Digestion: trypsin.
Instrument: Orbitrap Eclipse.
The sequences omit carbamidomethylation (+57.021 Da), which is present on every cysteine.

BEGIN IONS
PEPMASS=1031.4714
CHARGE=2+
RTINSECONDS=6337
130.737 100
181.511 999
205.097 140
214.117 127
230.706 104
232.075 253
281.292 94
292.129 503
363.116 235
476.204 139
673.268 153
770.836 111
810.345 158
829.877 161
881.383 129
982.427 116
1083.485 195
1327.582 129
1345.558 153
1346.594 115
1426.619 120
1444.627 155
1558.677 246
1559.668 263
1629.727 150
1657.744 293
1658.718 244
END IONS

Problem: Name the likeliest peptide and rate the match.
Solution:
#1 ACMLTTATAHDGDVNVISW, 99%

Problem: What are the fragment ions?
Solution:
ion	m/z
y2	292.129
b16	1657.744
b15 M+1	1559.668
b2	232.075
b15	1558.677
b3	363.116
b14	1444.627
b13++	673.268
b13	1345.558
y1	205.097
b4	476.204
b14-H2O	1426.619
b15-H2O++	770.836

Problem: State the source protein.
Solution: Glutamate-rich WD repeat-containing protein 1 (GRWD1, Q9BQ67), residues 298 to 316.

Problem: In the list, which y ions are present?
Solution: y1 and y2.